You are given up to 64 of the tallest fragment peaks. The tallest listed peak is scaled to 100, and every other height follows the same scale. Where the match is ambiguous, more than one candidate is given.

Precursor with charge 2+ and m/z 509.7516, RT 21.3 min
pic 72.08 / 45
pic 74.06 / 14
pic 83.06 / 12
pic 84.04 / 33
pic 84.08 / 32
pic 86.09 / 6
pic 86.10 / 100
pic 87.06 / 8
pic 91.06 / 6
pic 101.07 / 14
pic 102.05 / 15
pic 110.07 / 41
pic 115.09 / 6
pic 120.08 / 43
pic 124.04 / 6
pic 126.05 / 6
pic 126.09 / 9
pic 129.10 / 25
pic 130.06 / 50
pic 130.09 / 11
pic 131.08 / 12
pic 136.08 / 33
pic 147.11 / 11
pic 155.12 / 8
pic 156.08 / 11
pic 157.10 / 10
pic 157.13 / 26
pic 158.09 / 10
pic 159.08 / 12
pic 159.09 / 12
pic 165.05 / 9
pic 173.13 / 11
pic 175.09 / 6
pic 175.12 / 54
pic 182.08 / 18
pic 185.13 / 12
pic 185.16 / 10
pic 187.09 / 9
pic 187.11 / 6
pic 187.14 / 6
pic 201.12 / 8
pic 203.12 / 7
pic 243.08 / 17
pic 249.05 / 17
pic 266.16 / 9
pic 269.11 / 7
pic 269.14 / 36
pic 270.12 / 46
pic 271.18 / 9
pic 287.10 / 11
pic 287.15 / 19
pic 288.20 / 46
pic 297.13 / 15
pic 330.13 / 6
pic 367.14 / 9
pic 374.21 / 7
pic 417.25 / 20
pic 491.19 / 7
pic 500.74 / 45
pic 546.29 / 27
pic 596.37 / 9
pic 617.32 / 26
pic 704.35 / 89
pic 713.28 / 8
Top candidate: QWSAEELR (confident, 99%)
Modified residues: none
Chemical formula: C44H67N13O15
Calculated mass: 1017.4880 Da
Error: +0.7 ppm
Intensity explained: 43%
Species: Drosophila melanogaster
Fragment ions: 84.04: imm. E-H2O, 86.10: imm. L/I, 101.07: a1, 102.05: imm. E, 158.09: y1-NH3, 159.09: imm. W, 175.12: y1, 271.18: y2-NH3, 287.15: a2, 288.20: y2, 297.13: b2-H2O, 330.13: int(AEE), 417.25: y3, 500.74: precursor-H2O²⁺, 546.29: y4, 617.32: y5, 704.35: y6, 713.28: b6-H2O

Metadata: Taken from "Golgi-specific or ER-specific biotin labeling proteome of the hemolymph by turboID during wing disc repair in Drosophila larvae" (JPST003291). Derived from Drosophila melanogaster. Recorded for this sample: material: larval hemolymph; genotype: fat body Mgat2-V5-TurboID (Golgi-targeted); treatment: wing disc ablation. The digesting enzyme was trypsin. The peptide ions were fragmented by HCD; the mass spectrometer was Q Exactive.